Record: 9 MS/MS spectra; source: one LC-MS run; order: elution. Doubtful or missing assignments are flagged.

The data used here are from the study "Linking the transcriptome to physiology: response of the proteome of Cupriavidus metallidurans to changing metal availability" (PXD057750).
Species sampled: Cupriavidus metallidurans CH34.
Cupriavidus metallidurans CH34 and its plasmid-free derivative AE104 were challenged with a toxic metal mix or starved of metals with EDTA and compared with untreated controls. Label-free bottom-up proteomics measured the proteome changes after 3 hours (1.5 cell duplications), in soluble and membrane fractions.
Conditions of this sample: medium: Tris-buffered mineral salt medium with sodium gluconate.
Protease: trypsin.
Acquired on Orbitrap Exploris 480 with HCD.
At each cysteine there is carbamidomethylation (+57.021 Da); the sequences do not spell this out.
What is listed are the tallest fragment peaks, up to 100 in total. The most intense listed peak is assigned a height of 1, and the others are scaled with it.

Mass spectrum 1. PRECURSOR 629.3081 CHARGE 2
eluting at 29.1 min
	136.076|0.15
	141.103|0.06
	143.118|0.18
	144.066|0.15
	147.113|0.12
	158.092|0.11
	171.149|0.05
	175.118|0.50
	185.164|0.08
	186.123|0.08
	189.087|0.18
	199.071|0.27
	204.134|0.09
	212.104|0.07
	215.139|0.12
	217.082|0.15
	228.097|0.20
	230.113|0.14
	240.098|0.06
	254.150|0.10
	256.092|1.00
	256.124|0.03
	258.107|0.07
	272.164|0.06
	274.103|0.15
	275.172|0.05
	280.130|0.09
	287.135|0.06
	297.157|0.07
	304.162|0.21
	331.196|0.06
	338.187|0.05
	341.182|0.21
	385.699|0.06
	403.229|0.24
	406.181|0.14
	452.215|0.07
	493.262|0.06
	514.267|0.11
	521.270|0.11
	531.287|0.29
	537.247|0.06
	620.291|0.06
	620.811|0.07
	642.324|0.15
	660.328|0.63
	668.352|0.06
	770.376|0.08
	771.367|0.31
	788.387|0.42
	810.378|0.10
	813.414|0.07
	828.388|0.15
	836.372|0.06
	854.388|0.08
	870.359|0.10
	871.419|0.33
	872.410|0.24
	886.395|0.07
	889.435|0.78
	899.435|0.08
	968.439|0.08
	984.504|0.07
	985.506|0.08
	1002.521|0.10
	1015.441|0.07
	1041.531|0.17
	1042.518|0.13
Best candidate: DTGIT(-18.01)QEQVER [possible, 55%]
Neutral mass: 1256.602 Da
Fragment annotation:
| m/z | ion |
|---|---|
| 175.118 | y_1 |
| 304.162 | y_2 |
| 403.229 | y_3 |
| 531.287 | y_4 |
| 660.328 | y_5 |
| 788.387 | y_6 |
| 871.419 | y_7 |
| 984.504 | y_8 |
| 1041.531 | y_9 |
| 521.270 | y_9++ |
| 217.082 | b_2 |
| 274.103 | b_3 |
| 158.092 | y_1-NH3 |
| 287.135 | y_2-NH3 |
| 514.267 | y_4-NH3 |
| 642.324 | y_5-H2O |
| 770.376 | y_6-H2O |
| 771.367 | y_6-NH3 |
| 854.388 | y_7-NH3 |
| 199.071 | b_2-H2O |
| 256.092 | b_3-H2O |
| 452.215 | b_5-H2O |
| 189.087 | a_2 |
| 212.104 | int. T(-18.01)Q |
| 230.113 | int. QE-CO |
| 240.098 | int. QE-H2O |
| 254.150 | int. GIT(-18.01) |
| 258.107 | int. QE |
| 985.506 | y_8 isotope |

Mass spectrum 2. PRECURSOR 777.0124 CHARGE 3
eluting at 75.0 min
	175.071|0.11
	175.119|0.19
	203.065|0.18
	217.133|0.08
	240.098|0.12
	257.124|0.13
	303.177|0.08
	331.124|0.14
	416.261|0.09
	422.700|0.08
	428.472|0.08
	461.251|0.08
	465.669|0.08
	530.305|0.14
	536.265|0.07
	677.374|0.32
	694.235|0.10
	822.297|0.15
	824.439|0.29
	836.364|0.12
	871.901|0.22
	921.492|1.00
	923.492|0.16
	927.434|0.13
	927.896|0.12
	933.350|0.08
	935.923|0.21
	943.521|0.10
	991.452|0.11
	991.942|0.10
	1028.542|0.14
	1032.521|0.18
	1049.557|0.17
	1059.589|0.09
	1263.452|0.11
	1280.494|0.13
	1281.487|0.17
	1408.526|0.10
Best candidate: SDQQQANQQDDQPFFNIQR with a sodium ion in place of a proton (+21.982 Da) (unlocalised) [probable, 90%]
Source protein: Protein-export protein SecB (secB, Q1LRT6)
Organism: Cupriavidus metallidurans
Neutral mass: 2328.015 Da
Fragment annotation:
| m/z | ion |
|---|---|
| 175.119 | y_1 |
| 303.177 | y_2 |
| 416.261 | y_3 |
| 530.305 | y_4 |
| 677.374 | y_5 |
| 824.439 | y_6 |
| 921.492 | y_7 |
| 461.251 | y_7++ |
| 1049.557 | y_8 |
| 871.901 | y_14++ |
| 935.923 | y_15++ |
| 203.065 | b_2 |
| 331.124 | b_3 |
| 1408.526 | b_12 |
| 1032.521 | y_8-NH3 |
| 991.452 | y_16-NH3++ |
| 1263.452 | b_11-NH3 |
| 175.071 | a_2 |
| 257.124 | int. QQ |

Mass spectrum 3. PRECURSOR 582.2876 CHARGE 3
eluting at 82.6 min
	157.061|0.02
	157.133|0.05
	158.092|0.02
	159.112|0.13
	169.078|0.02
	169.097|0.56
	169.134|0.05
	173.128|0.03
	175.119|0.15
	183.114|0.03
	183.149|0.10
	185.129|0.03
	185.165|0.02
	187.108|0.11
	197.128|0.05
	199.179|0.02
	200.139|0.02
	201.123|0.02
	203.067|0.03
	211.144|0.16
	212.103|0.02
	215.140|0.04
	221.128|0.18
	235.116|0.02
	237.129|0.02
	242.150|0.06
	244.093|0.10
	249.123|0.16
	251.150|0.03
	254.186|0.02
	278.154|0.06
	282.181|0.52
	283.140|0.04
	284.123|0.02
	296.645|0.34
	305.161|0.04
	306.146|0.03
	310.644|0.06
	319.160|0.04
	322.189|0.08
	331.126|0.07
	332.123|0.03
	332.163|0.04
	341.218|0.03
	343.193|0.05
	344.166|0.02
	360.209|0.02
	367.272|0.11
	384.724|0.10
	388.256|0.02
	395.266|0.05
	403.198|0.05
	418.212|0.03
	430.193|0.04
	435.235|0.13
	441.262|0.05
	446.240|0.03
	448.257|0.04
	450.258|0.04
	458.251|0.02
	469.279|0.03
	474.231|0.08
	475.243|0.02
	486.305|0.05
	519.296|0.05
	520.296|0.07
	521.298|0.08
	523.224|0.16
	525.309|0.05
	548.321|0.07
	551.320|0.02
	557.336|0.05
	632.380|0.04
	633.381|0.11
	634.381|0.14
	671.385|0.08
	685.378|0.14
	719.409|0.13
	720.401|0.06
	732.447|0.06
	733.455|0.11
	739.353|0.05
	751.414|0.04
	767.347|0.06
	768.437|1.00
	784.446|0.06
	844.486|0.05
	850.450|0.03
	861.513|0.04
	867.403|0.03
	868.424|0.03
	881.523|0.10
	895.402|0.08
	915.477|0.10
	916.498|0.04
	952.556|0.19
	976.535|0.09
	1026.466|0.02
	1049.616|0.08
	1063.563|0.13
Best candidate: RDPN(-17.03)GPFQMPAYAAVK [unlikely, 35%]
Neutral mass: 1743.841 Da
Fragment annotation:
| m/z | ion |
|---|---|
| 159.112 | y_3++ |
| 388.256 | y_4 |
| 551.320 | y_5 |
| 719.409 | y_7 |
| 360.209 | y_7++ |
| 850.450 | y_8 |
| 523.224 | b_5 |
| 310.644 | b_6++ |
| 767.347 | b_7 |
| 895.402 | b_8 |
| 739.353 | a_7 |

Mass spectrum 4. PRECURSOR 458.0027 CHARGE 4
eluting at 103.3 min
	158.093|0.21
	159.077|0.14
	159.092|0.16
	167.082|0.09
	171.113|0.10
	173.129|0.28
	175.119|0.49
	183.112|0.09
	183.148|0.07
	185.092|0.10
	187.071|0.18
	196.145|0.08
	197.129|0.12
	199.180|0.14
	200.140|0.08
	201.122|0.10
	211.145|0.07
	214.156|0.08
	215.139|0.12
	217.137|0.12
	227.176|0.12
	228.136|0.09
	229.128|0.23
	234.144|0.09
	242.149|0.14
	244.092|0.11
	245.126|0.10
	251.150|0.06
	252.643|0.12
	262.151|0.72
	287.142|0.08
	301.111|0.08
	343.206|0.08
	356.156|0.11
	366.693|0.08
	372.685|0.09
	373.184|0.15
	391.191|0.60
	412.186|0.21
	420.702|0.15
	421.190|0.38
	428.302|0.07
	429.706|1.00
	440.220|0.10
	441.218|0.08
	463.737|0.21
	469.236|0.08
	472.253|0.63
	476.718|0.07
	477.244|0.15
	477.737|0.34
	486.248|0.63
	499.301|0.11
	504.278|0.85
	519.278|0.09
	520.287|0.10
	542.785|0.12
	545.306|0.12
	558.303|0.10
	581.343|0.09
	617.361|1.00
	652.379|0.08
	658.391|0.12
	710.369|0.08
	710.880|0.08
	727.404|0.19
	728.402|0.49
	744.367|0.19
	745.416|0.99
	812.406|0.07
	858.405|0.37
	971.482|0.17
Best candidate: RKGN(+0.98)TGENLLQLLESR [probable, 90%]
Elemental formula: C76H133N25O27
Calculated mass: 1827.9803 Da
Bonds covered: 11 of 15
Source protein: Small ribosomal subunit protein uS4 (rpsD, Q1LI62)
Organism: Cupriavidus metallidurans
Neutral mass: 1827.982 Da
Fragment annotation:
| m/z | ion |
|---|---|
| 175.119 | y_1 |
| 262.151 | y_2 |
| 391.191 | y_3 |
| 504.278 | y_4 |
| 252.643 | y_4++ |
| 617.361 | y_5 |
| 745.416 | y_6 |
| 229.128 | b_4++ |
| 558.303 | b_5 |
| 744.367 | b_7 |
| 372.685 | b_7++ |
| 858.405 | b_8 |
| 429.706 | b_8++ |
| 971.482 | b_9 |
| 486.248 | b_9++ |
| 542.785 | b_10++ |
| 158.093 | y_1-NH3 |
| 245.126 | y_2-NH3 |
| 373.184 | y_3-H2O |
| 727.404 | y_6-H2O |
| 728.402 | y_6-NH3 |
| 440.220 | b_4-NH3 |
| 420.702 | b_8-H2O++ |
| 421.190 | b_8-NH3++ |
| 477.244 | b_9-H2O++ |
| 477.737 | b_9-NH3++ |
| 159.077 | int. TG |
| 187.071 | int. GE |
| 199.180 | int. LL-CO |
| 200.140 | int. NL-CO |
| 214.156 | int. LQ-CO |
| 227.176 | int. LL |
| 228.136 | int. NL |
| 242.149 | int. LQ |
| 244.092 | int. EN |

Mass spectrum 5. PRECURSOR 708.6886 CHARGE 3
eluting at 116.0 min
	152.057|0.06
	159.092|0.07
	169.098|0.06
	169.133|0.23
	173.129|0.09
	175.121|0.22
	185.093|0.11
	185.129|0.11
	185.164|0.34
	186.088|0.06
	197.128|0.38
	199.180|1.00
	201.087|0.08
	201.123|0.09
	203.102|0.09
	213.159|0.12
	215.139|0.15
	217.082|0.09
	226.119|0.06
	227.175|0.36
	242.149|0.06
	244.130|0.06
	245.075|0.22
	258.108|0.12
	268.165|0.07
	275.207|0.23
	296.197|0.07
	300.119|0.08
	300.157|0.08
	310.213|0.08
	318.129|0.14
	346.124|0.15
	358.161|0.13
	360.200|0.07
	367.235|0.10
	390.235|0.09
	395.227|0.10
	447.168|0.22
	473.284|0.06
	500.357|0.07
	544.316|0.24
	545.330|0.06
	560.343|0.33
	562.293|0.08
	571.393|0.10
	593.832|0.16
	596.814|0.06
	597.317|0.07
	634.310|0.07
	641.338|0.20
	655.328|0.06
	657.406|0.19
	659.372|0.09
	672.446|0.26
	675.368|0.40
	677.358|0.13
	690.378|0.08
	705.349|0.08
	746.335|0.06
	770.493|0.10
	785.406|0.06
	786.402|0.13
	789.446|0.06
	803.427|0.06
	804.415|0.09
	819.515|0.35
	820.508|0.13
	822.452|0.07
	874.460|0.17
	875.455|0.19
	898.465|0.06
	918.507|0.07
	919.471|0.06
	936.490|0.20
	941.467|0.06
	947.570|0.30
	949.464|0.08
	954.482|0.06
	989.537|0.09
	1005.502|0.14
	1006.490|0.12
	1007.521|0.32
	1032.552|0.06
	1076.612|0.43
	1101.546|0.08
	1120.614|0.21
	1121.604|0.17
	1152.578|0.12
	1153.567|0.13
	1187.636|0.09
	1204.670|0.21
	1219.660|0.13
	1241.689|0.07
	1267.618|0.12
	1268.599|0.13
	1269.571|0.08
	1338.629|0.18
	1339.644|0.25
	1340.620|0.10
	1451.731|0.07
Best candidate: LLTTDEIADFMAQN(+0.98)GIDKK [confident, 99%]
Elemental formula: C92H150N22O33S
Calculated mass: 2123.0456 Da
Bonds covered: 12 of 18
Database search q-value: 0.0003
Source protein: Thiol:disulfide interchange protein (dsbA, Q1LS92)
Organism: Cupriavidus metallidurans
Neutral mass: 2123.044 Da
Fragment annotation:
| m/z | ion |
|---|---|
| 275.207 | y_2 |
| 390.235 | y_3 |
| 560.343 | y_5 |
| 675.368 | y_6 |
| 803.427 | y_7 |
| 874.460 | y_8 |
| 1005.502 | y_9 |
| 1152.578 | y_10 |
| 1267.618 | y_11 |
| 634.310 | y_11++ |
| 1338.629 | y_12 |
| 1451.731 | y_13 |
| 949.464 | y_17++ |
| 227.175 | b_2 |
| 785.406 | y_7-H2O |
| 786.402 | y_7-NH3 |
| 310.213 | b_3-H2O |
| 655.328 | b_6-H2O |
| 954.482 | b_9-H2O |
| 1101.546 | b_10-H2O |
| 199.180 | a_2 |
| 300.119 | int. TTD-H2O |
| 300.157 | int. IAD |
| 318.129 | int. TTD |
| 346.124 | int. TDE |
| 358.161 | int. DEI |
| 1339.644 | y_12 isotope |

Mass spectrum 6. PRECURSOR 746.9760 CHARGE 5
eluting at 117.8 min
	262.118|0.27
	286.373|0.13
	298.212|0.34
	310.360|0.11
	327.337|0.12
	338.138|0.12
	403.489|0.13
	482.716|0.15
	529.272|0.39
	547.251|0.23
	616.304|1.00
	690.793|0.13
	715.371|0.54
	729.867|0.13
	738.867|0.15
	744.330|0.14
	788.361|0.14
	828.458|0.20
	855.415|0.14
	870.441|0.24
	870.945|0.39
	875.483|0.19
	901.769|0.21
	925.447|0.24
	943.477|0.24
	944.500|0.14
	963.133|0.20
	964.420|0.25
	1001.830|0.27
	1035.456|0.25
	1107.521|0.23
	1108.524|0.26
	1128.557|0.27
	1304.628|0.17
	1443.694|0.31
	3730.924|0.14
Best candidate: LALLGDFNIAPEDRDVHDPAKWEGQN(+0.98)LVSPQER [probable, 90%]
Elemental formula: C164H252N46O54
Calculated mass: 3729.8387 Da
Bonds covered: 13 of 32
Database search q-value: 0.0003
Source protein: Exodeoxyribonuclease III (Xth) (xthA2, Q1LP51)
Organism: Cupriavidus metallidurans
Neutral mass: 3729.844 Da
Fragment annotation:
| m/z | ion |
|---|---|
| 529.272 | y_4 |
| 616.304 | y_5 |
| 715.371 | y_6 |
| 828.458 | y_7 |
| 943.477 | y_8 |
| 1128.557 | y_10 |
| 1443.694 | y_12 |
| 901.769 | y_23+++ |
| 925.447 | y_24+++ |
| 963.133 | y_25+++ |
| 1107.521 | y_29+++ |
| 298.212 | b_3 |
| 870.441 | b_16++ |
| 262.118 | int. FN |
| 870.945 | b_16++ isotope |

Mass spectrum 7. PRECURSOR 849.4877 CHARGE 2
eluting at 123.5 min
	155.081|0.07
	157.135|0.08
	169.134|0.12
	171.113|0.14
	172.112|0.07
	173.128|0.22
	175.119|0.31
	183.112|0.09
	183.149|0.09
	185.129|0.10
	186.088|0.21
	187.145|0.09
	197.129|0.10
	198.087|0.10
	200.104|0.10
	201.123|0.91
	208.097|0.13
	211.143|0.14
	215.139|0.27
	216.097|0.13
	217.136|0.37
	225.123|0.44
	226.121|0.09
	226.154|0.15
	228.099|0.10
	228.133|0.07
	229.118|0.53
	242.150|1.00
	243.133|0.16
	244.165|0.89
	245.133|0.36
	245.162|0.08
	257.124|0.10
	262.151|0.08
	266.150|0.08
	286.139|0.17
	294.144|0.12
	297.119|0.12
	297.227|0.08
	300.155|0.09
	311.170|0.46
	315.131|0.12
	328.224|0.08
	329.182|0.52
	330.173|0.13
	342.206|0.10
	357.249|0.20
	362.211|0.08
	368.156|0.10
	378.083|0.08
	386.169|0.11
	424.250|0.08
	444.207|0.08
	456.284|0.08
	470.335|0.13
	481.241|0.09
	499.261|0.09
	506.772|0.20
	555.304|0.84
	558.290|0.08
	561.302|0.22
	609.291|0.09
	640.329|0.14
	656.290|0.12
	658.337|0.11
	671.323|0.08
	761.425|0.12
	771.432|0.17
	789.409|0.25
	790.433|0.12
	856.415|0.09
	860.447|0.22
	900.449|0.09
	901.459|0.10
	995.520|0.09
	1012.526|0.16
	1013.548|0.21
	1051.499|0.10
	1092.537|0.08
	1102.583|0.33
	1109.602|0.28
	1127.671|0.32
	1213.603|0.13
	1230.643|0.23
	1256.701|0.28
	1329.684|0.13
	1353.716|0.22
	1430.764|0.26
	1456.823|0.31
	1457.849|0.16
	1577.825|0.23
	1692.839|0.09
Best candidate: LQSLEN(+0.98)SLQTLLLPK [likely, 80%] or LQSLENSLQ(+0.98)TLLLPK [unlikely, 15%]
The doubt is over which residue is modified.
Source protein: Peptide chain release factor 1 (prfA, Q1LIF3)
Organism: Cupriavidus metallidurans
Neutral mass: 1696.961 Da
Fragment annotation (best match):
| m/z | ion |
|---|---|
| 244.165 | y_2 |
| 357.249 | y_3 |
| 470.335 | y_4 |
| 1127.671 | y_10 |
| 1256.701 | y_11 |
| 1456.823 | y_13 |
| 242.150 | b_2 |
| 329.182 | b_3 |
| 226.154 | y_2-H2O |
| 225.123 | b_2-NH3 |
| 311.170 | b_3-H2O |
| 424.250 | b_4-H2O |
| 328.224 | int. TLL |
| 444.207 | int. N(+0.98)SLQ |
| 456.284 | int. LQTL |

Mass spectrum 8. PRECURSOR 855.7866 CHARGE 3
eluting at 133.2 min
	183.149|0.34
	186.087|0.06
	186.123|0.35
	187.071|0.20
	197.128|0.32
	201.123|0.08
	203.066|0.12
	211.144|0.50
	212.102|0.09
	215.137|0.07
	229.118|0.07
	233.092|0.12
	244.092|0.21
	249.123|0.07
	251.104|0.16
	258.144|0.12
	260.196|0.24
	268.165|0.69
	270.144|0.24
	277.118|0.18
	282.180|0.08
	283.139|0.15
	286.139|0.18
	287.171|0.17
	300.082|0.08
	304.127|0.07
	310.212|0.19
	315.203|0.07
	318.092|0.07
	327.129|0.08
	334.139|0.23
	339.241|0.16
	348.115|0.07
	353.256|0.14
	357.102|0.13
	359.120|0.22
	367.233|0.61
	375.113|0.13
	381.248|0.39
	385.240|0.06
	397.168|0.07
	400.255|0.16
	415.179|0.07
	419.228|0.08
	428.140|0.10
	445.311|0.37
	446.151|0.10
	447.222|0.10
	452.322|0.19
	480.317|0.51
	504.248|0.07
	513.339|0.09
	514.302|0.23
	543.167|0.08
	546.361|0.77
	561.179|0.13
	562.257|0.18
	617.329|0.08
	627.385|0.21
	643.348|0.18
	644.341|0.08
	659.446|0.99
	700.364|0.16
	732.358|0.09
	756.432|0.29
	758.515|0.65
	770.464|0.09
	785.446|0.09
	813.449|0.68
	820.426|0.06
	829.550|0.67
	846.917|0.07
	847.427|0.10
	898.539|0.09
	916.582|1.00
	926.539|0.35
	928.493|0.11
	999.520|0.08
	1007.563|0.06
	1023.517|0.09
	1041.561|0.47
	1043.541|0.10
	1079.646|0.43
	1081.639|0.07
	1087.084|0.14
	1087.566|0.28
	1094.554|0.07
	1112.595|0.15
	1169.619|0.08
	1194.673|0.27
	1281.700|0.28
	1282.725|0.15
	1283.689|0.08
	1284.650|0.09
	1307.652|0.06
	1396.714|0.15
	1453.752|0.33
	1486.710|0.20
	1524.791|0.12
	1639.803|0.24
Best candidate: unidentified
Neutral mass: 2564.338 Da

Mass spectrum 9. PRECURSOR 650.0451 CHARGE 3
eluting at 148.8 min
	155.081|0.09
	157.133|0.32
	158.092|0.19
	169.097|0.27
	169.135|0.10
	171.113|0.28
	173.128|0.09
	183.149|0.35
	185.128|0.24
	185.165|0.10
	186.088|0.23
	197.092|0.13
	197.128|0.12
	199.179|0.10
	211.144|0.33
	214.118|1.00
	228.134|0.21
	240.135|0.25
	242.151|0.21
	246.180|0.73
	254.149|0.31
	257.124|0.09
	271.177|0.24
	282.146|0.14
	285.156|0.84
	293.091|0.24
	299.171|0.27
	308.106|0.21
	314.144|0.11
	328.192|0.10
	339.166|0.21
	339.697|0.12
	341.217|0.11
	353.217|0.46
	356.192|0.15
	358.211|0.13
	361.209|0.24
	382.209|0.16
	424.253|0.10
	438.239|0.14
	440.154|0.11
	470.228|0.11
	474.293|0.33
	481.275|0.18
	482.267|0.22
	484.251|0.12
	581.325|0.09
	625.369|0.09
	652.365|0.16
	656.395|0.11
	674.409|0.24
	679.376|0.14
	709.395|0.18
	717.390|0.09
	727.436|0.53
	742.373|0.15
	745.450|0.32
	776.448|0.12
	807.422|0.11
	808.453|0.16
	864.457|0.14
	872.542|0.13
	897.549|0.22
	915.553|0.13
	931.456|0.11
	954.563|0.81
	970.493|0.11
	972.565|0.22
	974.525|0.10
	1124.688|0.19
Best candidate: not identified
Neutral mass: 1947.113 Da